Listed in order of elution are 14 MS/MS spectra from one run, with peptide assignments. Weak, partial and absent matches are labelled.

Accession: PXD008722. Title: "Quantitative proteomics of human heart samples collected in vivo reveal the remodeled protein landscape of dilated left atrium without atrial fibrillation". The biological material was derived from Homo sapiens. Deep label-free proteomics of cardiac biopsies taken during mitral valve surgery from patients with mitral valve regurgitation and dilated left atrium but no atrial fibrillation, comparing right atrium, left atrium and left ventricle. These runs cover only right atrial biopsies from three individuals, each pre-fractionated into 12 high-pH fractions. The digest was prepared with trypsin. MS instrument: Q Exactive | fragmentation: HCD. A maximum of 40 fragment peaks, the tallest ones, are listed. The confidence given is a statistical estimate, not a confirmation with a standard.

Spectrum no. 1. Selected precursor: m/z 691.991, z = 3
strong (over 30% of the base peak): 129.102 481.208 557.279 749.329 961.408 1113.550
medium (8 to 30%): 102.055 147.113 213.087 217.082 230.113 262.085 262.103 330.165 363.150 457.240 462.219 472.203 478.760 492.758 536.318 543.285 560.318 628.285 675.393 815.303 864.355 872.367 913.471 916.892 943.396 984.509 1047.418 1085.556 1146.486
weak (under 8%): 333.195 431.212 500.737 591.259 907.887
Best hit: LKQREEQ[+0.9840]AEPDGTEEADK (confidence 50%); else LKQ[+0.9840]REEQAEPDGTEEADK (confidence 45%)
Fragment assignments, taking the likeliest candidate: y1 147.113; y4 462.219; y5 591.259; y7 749.329; y8 864.355; y9 961.408; y9++ 481.208; y16++ 916.892; b7 913.471; b7++ 457.240; b8 984.509; b8++ 492.758; b9 1113.550; b9++ 557.279; y1-H2O 129.102; y9-H2O 943.396; y9-H2O++ 472.203; y16-H2O++ 907.887; a9 1085.556; int PD 213.087; imm E 102.055

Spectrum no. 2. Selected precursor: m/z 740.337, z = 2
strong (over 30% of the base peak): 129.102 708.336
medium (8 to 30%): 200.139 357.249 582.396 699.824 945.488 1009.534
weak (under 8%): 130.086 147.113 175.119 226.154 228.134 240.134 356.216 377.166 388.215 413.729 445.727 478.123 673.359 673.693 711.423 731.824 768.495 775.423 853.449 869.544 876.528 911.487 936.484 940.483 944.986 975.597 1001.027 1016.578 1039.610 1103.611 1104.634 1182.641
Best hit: NLC[+57.0215]SDDTPM[+15.9949]VRR (confidence 40%); else another sequence or form (confidence 60%)
Fragment assignments: y1 175.119; y6 775.423; y6++ 388.215; y7++ 445.727; b2 228.134; y6-CH4SO 711.423; y6-CH4SO++ 356.216; y7-CH4SO++ 413.729; a2 200.139; precursor-CH4SO++ 708.336; precursor-NH3++ 731.824

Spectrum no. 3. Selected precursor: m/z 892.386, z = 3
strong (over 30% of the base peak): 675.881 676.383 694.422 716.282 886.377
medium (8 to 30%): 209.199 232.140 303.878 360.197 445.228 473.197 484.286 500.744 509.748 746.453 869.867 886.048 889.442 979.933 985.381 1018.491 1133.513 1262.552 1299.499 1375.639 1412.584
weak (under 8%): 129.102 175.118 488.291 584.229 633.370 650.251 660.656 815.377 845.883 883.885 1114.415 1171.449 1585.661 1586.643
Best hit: REDEGEPGDEGQLEDEGSQEKQGR picked at isotope +1 (confidence 99%)
Mods: none
Matched intensity: 65%
Order not shown by the fragments: R1-E6, P7-D9, G17-E20
Fragment assignments: y1 175.118; y2 232.140; y3 360.197; y4 488.291; y8 889.442; y8++ 445.228; y9 1018.491; y9++ 509.748; y10 1133.513; y11 1262.552; y12 1375.639; y18++ 979.933; b6 716.282; b9 985.381; b10 1114.415; b11 1171.449; b12 1299.499; b12++ 650.251; b13 1412.584; y9-H2O++ 500.744; precursor-H2O+++ 886.048; precursor-NH3+++ 886.377; int PGDEGQ 584.229

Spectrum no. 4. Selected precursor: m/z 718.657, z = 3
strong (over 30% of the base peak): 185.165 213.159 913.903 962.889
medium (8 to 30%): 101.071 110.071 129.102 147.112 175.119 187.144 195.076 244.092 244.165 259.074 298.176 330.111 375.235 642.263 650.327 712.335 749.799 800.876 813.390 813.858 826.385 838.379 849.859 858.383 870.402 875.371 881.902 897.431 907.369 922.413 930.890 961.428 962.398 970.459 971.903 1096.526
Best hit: VLQDSLSM[+15.9949]HSSDSPSRS[+79.9663]PK (confidence 40%); else VLQDSLSM[+15.9949]HSSDS[+79.9663]PSRSPK (confidence 30%); else VLQDSLSM[+15.9949]HSSDSPS[+79.9663]RSPK (confidence 15%); else another sequence or form (confidence 15%)
Fragment assignments, taking the likeliest candidate: y1 147.112; y2 244.165; y7 838.379; y13++ 749.799; y15++ 849.859; y16++ 907.369; b2 213.159; y1-H2O 129.102; y15-H3PO4++ 800.876; y16-H3PO4++ 858.383; y16-CH4SO++ 875.371; y17-H3PO4++ 922.413; y17-H2O++ 962.398; y17-NH3++ 962.889; a2 185.165; int QD 244.092; imm Q 101.071; imm H 110.071

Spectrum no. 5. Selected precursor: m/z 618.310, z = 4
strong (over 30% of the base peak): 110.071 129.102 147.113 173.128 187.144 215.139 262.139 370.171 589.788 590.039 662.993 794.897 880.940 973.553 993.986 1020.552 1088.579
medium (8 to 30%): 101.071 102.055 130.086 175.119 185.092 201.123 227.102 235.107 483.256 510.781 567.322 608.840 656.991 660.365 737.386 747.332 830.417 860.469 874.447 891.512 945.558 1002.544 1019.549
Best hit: IPSGQPETADVSREQVDKELDR picked at isotope +1 (confidence 90%)
Mods: none
Matched intensity: 35%
Order not shown by the fragments: P2-Q5, P6-E7, V11-D17, K18-D21
Fragment assignments: y1 175.119; y5 660.365; y12++ 737.386; y13++ 794.897; y14++ 830.417; y15++ 880.940; y17++ 993.986; y17+++ 662.993; y21++++ 589.788; b5 483.256; int PSGQ 370.171; imm Q 101.071; imm E 102.055; y21++++ iso1 590.039

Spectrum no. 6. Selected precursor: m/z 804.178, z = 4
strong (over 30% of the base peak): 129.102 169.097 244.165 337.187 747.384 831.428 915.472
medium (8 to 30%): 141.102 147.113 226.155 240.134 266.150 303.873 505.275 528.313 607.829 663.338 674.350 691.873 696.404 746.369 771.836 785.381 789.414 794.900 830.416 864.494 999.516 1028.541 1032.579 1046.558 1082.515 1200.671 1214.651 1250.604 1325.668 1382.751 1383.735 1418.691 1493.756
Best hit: KEAAKPAPAPAP[+15.9949]APAPAPAPAPEAPKEPAFDPK (confidence 20%); else KEAAKPAPAPAPAP[+15.9949]APAPAPAPEAPKEPAFDPK (confidence 15%); else another sequence or form (confidence 65%)
Fragment assignments, taking the likeliest candidate: y1 147.113; y2 244.165; y6 674.350; y9 1028.541; y12 1325.668; y12++ 663.338; y14 1493.756; y14++ 747.384; y16++ 831.428; y18++ 915.472; y20++ 999.516; b5 528.313; b7 696.404; b9 864.494; b11 1032.579; y1-H2O 129.102; y2-H2O 226.155; y7-H2O 785.381; b2-H2O 240.134; int PA-CO 141.102; int PA 169.097; int PAP 266.150; int PAPA 337.187; int PAPAPA 505.275

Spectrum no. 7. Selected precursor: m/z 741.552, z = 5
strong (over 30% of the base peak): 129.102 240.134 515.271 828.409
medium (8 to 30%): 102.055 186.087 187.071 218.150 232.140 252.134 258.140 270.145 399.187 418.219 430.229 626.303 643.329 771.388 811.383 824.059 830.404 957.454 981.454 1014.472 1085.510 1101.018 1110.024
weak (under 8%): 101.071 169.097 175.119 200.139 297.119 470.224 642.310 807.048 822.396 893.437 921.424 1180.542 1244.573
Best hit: EKPTDTEGLEGSPEKHEPSAVPATEAGEGQQPWGR picked at isotope +2 (confidence 90%)
Mods: none
Matched intensity: 74%
Order not shown by the fragments: E1-P18, S19-V21, P22-E25
Fragment assignments: y1 175.119; y2 232.140; y3 418.219; y4 515.271; y5 643.329; y6 771.388; y7 828.409; y8 957.454; y9 1014.472; y10 1085.510; b18++ 981.454; b21++ 1110.024; y5-NH3 626.303; y7-NH3 811.383; y8-H2O++ 470.224; b2-H2O 240.134; b3-H2O++ 169.097; b21-H2O++ 1101.018; a1 102.055; int GQ 186.087; int EG 187.071; int PAT-H2O 252.134; int PAT 270.145; int PATE 399.187; imm Q 101.071

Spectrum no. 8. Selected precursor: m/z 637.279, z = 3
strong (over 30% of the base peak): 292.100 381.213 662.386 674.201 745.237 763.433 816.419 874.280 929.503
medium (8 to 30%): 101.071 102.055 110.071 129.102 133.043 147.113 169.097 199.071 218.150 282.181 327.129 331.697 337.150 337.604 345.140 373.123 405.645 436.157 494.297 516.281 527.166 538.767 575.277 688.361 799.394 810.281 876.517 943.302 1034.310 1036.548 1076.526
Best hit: HN[+0.9840]NC[+57.0215]M[+15.9949]AEC[+57.0215]LTPAIYAK (confidence 65%); else HNN[+0.9840]C[+57.0215]M[+15.9949]AEC[+57.0215]LTPAIYAK (confidence 35%)
Fragment assignments, taking the likeliest candidate: y1 147.113; y2 218.150; y3 381.213; y4 494.297; y6 662.386; y6++ 331.697; y7 763.433; y8 876.517; y9 1036.548; b4 527.166; b5 674.201; b5++ 337.604; b6 745.237; b6++ 373.123; b7 874.280; b8 1034.310; y1-H2O 129.102; b7-CH4SO 810.281; int PA 169.097; int PAI 282.181; int PAIYA 516.281; imm E 102.055; imm H 110.071; imm C(cam) 133.043

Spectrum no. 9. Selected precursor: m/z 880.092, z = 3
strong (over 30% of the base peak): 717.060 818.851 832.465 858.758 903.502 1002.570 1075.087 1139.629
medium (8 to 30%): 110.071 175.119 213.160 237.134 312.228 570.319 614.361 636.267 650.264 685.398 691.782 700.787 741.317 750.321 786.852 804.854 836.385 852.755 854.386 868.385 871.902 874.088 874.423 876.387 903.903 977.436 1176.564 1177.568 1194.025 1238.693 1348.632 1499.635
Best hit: C[+39.9949]TYRPAM[+15.9949]EGPHTVHVAFAGAPITR (confidence 30%); else another sequence or form (confidence 70%)
Fragment assignments: y1 175.119; y6 614.361; y7 685.398; y8 832.465; y9 903.502; y10 1002.570; y11 1139.629; y11++ 570.319; y12 1238.693; b11++ 650.264; b12++ 700.787; b13 1499.635; b13++ 750.321; b14++ 818.851; b15++ 868.385; b16++ 903.903; b17++ 977.436; b12-H2O++ 691.782; b13-H2O++ 741.317; precursor-CH4SO+++ 858.758; precursor-H2O+++ 874.088; precursor-NH3+++ 874.423; int VH 237.134; imm H 110.071

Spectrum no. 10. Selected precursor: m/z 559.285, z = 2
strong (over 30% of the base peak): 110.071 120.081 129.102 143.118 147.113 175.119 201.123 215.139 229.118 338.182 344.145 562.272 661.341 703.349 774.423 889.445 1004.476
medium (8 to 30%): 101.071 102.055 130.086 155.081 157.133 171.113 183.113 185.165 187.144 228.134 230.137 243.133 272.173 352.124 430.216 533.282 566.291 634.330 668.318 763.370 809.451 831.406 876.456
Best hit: LDDLVNW[+15.9949]AR (confidence 70%); else another sequence or form (confidence 30%)
Fragment assignments: y1 175.119; y4 562.272; y5 661.341; y6 774.423; y7 889.445; y8 1004.476; b2 229.118; b3 344.145; y3-H2O 430.216; a2 201.123

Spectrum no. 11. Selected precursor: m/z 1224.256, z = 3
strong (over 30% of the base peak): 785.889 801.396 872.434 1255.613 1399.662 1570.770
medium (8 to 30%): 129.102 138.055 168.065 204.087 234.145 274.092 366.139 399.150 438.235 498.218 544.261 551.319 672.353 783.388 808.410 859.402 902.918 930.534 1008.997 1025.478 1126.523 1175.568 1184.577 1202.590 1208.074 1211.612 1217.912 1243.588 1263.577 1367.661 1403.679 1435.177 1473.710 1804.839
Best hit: LTAEEKEAPSQAPEGDVISM[+15.9949]PPLHTSEEELGFSK picked at isotope +1 (confidence 99%)
Mods: oxidation on M20
Matched intensity: 80%
Order not shown by the fragments: L1-E5, P9-Q11, P13-D16, V17-I18, P22-L23, S26-E29, G31-F32, S33-K34
Fragment assignments: y2 234.145; y4 438.235; y5 551.319; y9 1025.478; y10 1126.523; y11 1263.577; y13 1473.710; y14 1570.770; y14++ 785.889; y15++ 859.402; y16 1804.839; y16++ 902.918; y18++ 1008.997; y22++ 1208.074; y23++ 1243.588; y26++ 1399.662; y27++ 1435.177; b5 544.261; b6 672.353; b7 801.396; b8 872.434; b11 1184.577; b12 1255.613; y1-H2O 129.102; y26-CH4SO++ 1367.661; b7-H2O 783.388; precursor-CH4SO+++ 1202.590; precursor-H2O+++ 1217.912; int PEGD 399.150; int PEGDV 498.218

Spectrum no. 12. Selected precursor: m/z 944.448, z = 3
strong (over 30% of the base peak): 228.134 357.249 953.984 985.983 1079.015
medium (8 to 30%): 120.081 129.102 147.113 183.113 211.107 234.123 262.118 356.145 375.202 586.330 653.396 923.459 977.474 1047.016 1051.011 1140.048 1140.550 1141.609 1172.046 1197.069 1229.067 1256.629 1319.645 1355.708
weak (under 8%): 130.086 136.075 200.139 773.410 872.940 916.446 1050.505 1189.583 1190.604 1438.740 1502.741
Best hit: LNFNGEGEPEELM[+15.9949]VDNW[+31.9898]RPAQPLK (confidence 85%); else another sequence or form (confidence 15%)
Mods: oxidation on M13 and dioxidation on W17
Matched intensity: 89%
Order not shown by the fragments: L1-N2, G5-E6, P9-E10, E11-L12, N16-R18, P19-Q21, P22-L23
Fragment assignments: y1 147.113; y3 357.249; y6 653.396; y9 1141.609; y10 1256.629; y11 1355.708; y12 1502.741; y14++ 872.940; y16++ 985.983; y17++ 1050.505; y18++ 1079.015; y20++ 1172.046; y21++ 1229.067; b2 228.134; b3 375.202; y1-H2O 129.102; y1-NH3 130.086; y12-CH4SO 1438.740; y16-CH4SO++ 953.984; y16-NH3++ 977.474; y18-CH4SO++ 1047.016; y20-CH4SO++ 1140.048; y21-CH4SO++ 1197.069; b2-NH3 211.107; a2 200.139; int NF-CO 234.123; int NF 262.118; int EPE 356.145; imm F 120.081; y17++ iso1 1051.011; y20-CH4SO++ iso1 1140.550

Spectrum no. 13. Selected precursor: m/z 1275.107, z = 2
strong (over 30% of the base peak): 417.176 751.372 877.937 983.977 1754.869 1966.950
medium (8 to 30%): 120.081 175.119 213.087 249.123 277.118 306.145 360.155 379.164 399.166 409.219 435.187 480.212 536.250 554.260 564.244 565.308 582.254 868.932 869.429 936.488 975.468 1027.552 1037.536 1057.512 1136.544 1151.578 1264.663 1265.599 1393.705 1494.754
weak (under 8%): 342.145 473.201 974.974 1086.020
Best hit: EFTGFPDPYTELNTGKGEGVAYR picked at isotope +1 (confidence 99%)
Mods: none
Matched intensity: 93%
Order not shown by the fragments: E1-F2, P6-D7, P8-Y9, G15-K16, G17-E18, G19-V20, A21-Y22
Fragment assignments: y1 175.119; y3 409.219; y5 565.308; y7 751.372; y9 936.488; y10 1037.536; y11 1151.578; y12 1264.663; y13 1393.705; y14 1494.754; y16 1754.869; y16++ 877.937; y18 1966.950; y18++ 983.977; y19++ 1057.512; y20++ 1086.020; y21++ 1136.544; b2 277.118; b4 435.187; b5 582.254; y16-H2O++ 868.932; y16-NH3++ 869.429; y18-H2O++ 974.974; y18-NH3++ 975.468; b3-H2O 360.155; b4-H2O 417.176; b5-H2O 564.244; a2 249.123; a5 554.260; precursor-H2O++ 1265.599; int PD 213.087; int FTG 306.145; int PDPY 473.201; imm F 120.081

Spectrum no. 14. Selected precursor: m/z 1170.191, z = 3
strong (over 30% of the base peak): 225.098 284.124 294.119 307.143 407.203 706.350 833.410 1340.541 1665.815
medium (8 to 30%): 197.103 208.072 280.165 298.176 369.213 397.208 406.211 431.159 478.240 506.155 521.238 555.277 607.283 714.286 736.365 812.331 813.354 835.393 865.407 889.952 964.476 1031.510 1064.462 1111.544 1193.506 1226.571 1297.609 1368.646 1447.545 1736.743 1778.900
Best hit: none found